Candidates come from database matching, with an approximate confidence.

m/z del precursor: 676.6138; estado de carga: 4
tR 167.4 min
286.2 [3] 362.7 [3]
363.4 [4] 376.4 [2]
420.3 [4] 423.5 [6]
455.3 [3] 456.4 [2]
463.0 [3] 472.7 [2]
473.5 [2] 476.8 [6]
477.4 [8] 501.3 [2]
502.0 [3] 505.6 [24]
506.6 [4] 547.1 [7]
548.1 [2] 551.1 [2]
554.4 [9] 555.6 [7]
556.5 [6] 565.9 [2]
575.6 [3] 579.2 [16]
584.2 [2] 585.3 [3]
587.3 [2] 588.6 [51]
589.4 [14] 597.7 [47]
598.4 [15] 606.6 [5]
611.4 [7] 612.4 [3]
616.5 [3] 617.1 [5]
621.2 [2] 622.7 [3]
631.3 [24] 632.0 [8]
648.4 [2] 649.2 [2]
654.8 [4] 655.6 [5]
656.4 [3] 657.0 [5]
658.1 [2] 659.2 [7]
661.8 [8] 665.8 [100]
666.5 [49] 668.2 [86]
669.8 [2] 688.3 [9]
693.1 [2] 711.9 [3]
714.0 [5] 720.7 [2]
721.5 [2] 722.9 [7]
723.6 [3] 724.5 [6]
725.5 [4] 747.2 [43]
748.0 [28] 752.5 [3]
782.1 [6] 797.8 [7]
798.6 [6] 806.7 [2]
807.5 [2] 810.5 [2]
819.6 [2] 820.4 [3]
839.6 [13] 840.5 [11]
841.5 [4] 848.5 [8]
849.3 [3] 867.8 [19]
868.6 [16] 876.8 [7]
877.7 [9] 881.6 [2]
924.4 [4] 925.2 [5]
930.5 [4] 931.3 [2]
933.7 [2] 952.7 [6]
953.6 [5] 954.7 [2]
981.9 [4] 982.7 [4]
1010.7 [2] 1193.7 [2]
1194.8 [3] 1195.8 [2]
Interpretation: [+229.1629]-GPAVGIDLGTTYS[-18.0106]C[+57.0215]VGVFQHGK[+229.1629]
Probability correct: 0.80
Measured neutral mass: 2702.426 Da
Ion assignments: 376.4 [y1], 631.3 [y9(2+)], 665.8 [y10(2+)], 747.2 [y11(2+)], 455.3 [b3], 554.4 [b4], 611.4 [b5], 724.5 [b6], 839.6 [b7], 952.7 [b8], 505.6 [b9(2+)], 688.3 [b12(2+)], 597.7 [b11-H2O(2+)], 867.8 [y14-H2O(2+) or y14-NH3(2+)], 612.4 [b5 13C]

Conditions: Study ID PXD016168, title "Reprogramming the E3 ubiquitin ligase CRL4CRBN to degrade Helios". The biological source of the sample is Homo sapiens. Sample details: run type: fraction series; strain: Jurkat; material: cells; health: T-cell acute lymphoblastic leukemia cell line; time: 4 hours; tmt channels: vehicle (DMSO) x3, ALV1 1 µM, ALV2 1 µM; fraction: 21. enzyme=trypsin. Fragmentation by CID; spectra measured on Orbitrap Fusion Lumos. Expect fragment mass errors of up to 0.5 m/z.